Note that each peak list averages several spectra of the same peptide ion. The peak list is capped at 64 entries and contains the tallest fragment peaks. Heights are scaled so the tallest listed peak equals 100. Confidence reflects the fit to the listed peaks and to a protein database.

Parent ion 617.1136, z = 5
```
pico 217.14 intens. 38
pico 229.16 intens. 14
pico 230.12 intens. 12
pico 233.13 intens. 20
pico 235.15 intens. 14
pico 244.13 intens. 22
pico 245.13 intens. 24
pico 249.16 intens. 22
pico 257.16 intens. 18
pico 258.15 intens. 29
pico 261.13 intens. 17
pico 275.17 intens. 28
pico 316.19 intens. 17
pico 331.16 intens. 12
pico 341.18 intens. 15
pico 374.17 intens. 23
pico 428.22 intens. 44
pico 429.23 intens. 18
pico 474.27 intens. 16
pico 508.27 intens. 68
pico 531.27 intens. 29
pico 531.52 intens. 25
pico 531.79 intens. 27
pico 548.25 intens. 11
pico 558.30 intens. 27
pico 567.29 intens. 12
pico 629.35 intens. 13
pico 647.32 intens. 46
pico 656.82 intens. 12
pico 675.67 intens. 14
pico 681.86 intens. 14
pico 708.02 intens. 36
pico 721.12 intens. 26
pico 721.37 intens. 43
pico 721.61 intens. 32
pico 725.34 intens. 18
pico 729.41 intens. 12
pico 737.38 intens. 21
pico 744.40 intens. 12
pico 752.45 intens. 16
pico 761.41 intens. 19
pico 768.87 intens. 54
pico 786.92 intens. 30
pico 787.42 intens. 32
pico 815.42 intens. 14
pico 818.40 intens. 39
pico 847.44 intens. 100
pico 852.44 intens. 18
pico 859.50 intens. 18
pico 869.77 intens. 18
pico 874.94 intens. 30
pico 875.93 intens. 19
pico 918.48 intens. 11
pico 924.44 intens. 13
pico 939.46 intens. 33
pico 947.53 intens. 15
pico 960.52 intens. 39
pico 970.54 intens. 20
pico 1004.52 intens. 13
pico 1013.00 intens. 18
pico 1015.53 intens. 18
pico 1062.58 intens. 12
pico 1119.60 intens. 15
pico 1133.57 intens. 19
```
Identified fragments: y2 (275.17) | y11²⁺ (656.82) | y12²⁺ (725.34) | y13²⁺ (768.87) | y14²⁺ (818.40) | y15²⁺ (874.94) | y16²⁺ (939.46) | y17²⁺ (1013.00) | y17³⁺ (675.67) | y18³⁺ (708.02) | b7 (847.44) | b8 (960.52) | b22³⁺ (852.44) | y2-H2O (257.16) | y2-NH3 (258.15) | PFE internal (374.17) | ERFD internal (548.25)
Candidate: SLVERFDIPFELVSHEGLSRNEHDQK - 0.90
Calculated mass: 3080.5316 Da

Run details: Sample source (organism): Escherichia coli. Frag. method: HCD.